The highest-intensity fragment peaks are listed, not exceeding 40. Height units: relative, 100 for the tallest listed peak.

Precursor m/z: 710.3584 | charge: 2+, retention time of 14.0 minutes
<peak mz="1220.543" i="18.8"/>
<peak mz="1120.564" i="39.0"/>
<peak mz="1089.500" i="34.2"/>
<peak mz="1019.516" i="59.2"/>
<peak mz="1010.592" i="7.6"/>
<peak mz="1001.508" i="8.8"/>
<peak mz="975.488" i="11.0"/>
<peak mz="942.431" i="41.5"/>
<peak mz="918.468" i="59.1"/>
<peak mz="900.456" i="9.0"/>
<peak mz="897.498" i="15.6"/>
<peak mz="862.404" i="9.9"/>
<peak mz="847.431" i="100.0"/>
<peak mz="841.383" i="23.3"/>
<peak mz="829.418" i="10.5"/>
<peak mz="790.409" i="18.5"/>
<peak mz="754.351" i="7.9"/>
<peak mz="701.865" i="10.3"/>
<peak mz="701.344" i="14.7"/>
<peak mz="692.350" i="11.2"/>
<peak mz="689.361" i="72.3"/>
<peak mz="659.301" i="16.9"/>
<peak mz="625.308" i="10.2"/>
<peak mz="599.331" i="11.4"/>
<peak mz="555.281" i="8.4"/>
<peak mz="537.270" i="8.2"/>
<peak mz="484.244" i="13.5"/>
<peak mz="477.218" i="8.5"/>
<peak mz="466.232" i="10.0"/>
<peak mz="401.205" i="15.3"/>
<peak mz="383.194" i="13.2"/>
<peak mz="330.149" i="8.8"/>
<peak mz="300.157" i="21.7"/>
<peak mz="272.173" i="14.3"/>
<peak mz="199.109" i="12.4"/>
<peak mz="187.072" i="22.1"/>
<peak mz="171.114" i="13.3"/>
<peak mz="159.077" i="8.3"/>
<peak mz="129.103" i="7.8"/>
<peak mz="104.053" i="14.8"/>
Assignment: DALTTAGTPTTAGSR
P(correct): 99%
Elemental formula: C57H98N18O24 | Theoretical neutral mass: 1418.7001 Da | Precursor mass error: +1.5 ppm | Matched intensity: 58% | Bond coverage: 7 of 14 | Species: Nitratidesulfovibrio vulgaris | Measured neutral mass: 1418.702 Da
Annotation:
m/z 159.077: a2
m/z 187.072: b2
m/z 300.157: b3
m/z 383.194: b4-H2O
m/z 401.205: b4
m/z 484.244: b5-H2O
m/z 555.281: b6-H2O
m/z 689.361: y7
m/z 790.409: y8
m/z 829.418: y9-H2O
m/z 847.431: y9
m/z 900.456: y10-H2O
m/z 918.468: y10
m/z 1001.508: y11-H2O
m/z 1019.516: y11
m/z 1120.564: y12
Likely co-fragmented peptide: TPMFTSESEHPR, charge 2, m/z 709.82; its peaks: b2 199.109, y2 272.173, b3 330.149, b4 477.218, y5 625.308, y6 754.351, y7 841.383, y8 942.431, y9 1089.500, y10 1220.543

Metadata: Species listed for the study: Nitratidesulfovibrio vulgaris str. Hildenborough and Methanococcus maripaludis S2. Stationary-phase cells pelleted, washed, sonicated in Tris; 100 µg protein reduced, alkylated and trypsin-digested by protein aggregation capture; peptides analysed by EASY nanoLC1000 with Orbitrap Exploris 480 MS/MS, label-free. Recorded for this sample: material: whole cells; medium: CCMA medium, anaerobic, 37 °C; time: stationary phase. Protein digestion was performed with trypsin. Spectra were acquired by HCD fragmentation; the instrument was Orbitrap Exploris 480.